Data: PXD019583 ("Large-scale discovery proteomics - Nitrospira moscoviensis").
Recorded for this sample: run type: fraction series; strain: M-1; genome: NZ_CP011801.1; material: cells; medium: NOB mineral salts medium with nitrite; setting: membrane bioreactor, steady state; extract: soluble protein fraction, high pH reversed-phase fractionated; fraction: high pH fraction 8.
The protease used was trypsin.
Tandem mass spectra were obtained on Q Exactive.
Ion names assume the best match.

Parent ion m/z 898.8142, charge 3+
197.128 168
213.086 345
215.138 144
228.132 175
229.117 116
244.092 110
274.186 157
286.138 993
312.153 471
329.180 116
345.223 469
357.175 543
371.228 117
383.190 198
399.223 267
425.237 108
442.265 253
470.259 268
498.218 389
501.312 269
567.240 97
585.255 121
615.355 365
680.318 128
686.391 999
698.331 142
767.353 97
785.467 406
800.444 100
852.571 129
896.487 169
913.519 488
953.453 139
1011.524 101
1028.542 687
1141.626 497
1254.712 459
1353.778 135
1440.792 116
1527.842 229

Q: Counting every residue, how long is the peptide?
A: A total of 27 residues.

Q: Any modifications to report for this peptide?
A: No reportable modification.

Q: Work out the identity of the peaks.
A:
274.186 → y_2
345.223 → y_3
501.312 → y_5
615.355 → y_6
686.391 → y_7
785.467 → y_8
913.519 → y_9
1028.542 → y_10
1141.626 → y_11
1254.712 → y_12
1353.778 → y_13
1527.842 → y_15
286.138 → b_3
399.223 → b_4
470.259 → b_5
896.487 → y_9-NH3
1011.524 → y_10-NH3
371.228 → a_4
442.265 → a_5
213.086 → internal PD
228.132 → internal QV
229.117 → internal VE
244.092 → internal DQ
312.153 → internal PDV
357.175 → internal LDQ
383.190 → internal APDV
498.218 → internal PDVAD

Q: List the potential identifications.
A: GVEIAPDVADSLSSVILDQVANGVAVR, 0.99

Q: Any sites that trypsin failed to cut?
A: Missed sites: 0.

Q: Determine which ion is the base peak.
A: m/z: 686.391 | Ion: y_7 | Description: the last 7 residues (ANGVAVR), charge 1+

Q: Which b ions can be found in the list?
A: b3, b4 and b5.